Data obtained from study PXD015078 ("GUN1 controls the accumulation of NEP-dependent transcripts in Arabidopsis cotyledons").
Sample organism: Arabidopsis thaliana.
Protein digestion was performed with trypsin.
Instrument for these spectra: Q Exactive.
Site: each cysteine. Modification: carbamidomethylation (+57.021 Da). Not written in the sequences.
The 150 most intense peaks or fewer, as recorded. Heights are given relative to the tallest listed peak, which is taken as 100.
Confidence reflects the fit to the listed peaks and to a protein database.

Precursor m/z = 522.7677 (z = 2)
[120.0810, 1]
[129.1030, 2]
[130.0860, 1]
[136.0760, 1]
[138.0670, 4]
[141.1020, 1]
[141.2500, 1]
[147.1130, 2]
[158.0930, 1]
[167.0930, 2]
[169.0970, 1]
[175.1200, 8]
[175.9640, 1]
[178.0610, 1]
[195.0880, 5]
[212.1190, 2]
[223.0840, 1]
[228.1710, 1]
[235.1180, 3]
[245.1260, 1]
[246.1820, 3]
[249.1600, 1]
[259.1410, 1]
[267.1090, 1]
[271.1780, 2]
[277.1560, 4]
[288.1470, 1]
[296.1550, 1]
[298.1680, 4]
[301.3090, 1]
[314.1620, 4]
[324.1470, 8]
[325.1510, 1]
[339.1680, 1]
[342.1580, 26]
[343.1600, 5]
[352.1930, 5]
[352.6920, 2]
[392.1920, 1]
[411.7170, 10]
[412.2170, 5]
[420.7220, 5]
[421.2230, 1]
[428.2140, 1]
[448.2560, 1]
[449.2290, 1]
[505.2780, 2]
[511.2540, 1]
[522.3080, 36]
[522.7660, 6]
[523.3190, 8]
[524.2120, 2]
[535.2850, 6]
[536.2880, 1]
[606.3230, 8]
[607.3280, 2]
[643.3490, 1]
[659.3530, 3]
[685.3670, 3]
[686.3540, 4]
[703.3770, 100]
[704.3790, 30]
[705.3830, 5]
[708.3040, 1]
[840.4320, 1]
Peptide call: GFHTKSPDR, probability 0.90
Molecular formula: C45H69N15O14
Theoretical neutral mass: 1043.5148 Da
Share of listed intensity explained: 67%
Bonds covered: 3 of 8
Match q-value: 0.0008
Precursor neutral mass: 1043.521 Da
Order not shown by the fragments: G1-F2, T4-D8
What each peak is: 120.08 (F immonium), 158.09 (y1-NH3), 175.12 (y1), 314.16 (a3), 324.15 (b3-H2O), 325.15 (b3-H2O iso1), 342.16 (b3), 343.16 (b3 iso1), 352.19 (y6++), 352.69 (y6++ iso1), 411.72 (y7-H2O++), 412.22 (y7-H2O++ iso1), 420.72 (y7++), 421.22 (y7++ iso1), 428.21 (internal KSPD), 522.77 (precursor++), 685.37 (y6-H2O), 686.35 (y6-NH3), 703.38 (y6), 704.38 (y6 iso1), 705.38 (y6 iso2), 840.43 (y7)